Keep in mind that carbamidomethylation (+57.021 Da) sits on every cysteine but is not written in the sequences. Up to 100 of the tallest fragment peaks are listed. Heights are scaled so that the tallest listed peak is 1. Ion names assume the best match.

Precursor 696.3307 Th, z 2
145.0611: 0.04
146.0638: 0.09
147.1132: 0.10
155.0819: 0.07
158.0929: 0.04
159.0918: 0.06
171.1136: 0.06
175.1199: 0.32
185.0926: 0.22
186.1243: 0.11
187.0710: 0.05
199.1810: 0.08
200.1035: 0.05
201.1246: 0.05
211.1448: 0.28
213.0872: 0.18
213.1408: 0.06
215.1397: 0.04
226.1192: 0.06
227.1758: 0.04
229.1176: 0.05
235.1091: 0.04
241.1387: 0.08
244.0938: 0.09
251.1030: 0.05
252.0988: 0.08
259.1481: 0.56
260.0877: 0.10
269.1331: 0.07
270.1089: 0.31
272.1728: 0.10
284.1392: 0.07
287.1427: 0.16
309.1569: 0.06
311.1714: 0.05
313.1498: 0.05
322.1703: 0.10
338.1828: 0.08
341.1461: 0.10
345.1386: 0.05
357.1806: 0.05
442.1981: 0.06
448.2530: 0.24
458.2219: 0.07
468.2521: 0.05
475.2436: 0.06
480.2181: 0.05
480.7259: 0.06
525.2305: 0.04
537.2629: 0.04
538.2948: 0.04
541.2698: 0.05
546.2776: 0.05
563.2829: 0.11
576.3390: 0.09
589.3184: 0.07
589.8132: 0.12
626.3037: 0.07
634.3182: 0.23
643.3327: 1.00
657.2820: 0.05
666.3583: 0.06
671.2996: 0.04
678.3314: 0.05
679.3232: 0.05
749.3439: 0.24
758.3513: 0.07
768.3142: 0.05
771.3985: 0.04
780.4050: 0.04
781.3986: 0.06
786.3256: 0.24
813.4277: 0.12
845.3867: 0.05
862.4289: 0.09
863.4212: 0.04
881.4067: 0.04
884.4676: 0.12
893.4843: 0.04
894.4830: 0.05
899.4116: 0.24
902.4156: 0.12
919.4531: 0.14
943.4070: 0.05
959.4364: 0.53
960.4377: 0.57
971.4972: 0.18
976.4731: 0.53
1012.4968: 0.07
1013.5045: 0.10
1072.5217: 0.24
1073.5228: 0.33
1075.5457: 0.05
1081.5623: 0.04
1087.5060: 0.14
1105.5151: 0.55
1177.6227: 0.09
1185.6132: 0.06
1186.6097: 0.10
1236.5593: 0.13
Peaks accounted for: 175.1199 = y1 +R, 448.2530 = y4 +TAT, 563.2829 = y5 +D, 634.3182 = y6 +A, 749.3439 = y7 +D, 862.4289 = y8 +L, 919.4531 = y9 +G, 976.4731 = y10 +G, 1105.5151 = y11 +E, 1236.5593 = y12 +M, 287.1427 = b2 +[Acetyl]-LM, 158.0929 = y1-NH3, 902.4156 = y9-NH3, 1087.5060 = y11-H2O, 269.1331 = b2-H2O, 259.1481 = a2, 244.0938 = int EGG, 357.1806 = int EGGL
Assignment: [Acetyl]-LMEGGLDADTATR
Probability correct: 70%
Also possible: another sequence or form (confidence 30%)
Neutral mass: 1390.647 Da

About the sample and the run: The sample derives from Bombyx mori. Conditions of this sample: material: whole animal; time: pupa, day 3 post-pupation; stage: pupa. Digestion enzyme: trypsin. The fragmentation method was HCD, and the measurements were made on Orbitrap Exploris 480.